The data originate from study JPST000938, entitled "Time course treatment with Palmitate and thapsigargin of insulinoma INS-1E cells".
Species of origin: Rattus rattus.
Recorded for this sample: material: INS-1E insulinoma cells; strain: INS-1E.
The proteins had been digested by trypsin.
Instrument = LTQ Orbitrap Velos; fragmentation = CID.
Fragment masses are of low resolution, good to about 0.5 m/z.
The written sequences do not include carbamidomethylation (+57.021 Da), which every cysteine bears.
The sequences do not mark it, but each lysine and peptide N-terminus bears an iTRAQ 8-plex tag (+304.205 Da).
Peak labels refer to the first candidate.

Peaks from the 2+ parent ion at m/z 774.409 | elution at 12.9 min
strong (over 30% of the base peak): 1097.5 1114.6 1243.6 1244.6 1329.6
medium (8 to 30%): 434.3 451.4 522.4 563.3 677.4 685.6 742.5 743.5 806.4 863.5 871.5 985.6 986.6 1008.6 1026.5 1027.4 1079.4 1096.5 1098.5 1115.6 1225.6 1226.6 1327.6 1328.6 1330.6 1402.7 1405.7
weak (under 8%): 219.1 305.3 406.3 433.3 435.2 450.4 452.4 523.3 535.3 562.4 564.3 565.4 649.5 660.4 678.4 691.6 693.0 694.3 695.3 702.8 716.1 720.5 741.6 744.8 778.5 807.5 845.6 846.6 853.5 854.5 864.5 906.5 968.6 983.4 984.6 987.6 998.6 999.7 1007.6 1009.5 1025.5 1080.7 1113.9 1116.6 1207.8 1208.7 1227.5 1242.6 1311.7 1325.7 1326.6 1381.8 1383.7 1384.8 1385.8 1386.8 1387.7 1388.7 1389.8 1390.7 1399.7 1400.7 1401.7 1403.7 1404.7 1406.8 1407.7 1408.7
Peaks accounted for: 451.4 y1 | 522.4 y2 | 685.6 y3 | 742.5 y4 | 871.5 y5 | 985.6 y6 | 1114.6 y7 | 434.3 b1 | 563.3 b2 | 677.4 b3 | 806.4 b4 | 863.5 b5 | 1026.5 b6 | 1097.5 b7 | 433.3 y1-H2O | 853.5 y5-H2O | 968.6 y6-NH3 | 1096.5 y7-H2O | 660.4 b3-NH3 | 1008.6 b6-H2O | 1079.4 b7-H2O | 406.3 a1 | 535.3 a2 | 649.5 a3 | 435.2 b1 isotope | 452.4 y1 isotope | 523.3 y2 isotope | 564.3 b2 isotope | 678.4 b3 isotope | 743.5 y4 isotope | 807.5 b4 isotope | 864.5 b5 isotope | 986.6 y6 isotope | 1027.4 b6 isotope | 1098.5 b7 isotope | 1115.6 y7 isotope
Rank 1: EENEGYAK
Assignment confidence: 99%
Modified residues: only the fixed ones
Molecular formula: C53[13C]14H106N16[15N]2O23
Explained intensity: 49%
Bonds covered: 7 of 7
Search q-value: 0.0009
Measured neutral mass: 1546.803 Da
Order not shown by the fragments: none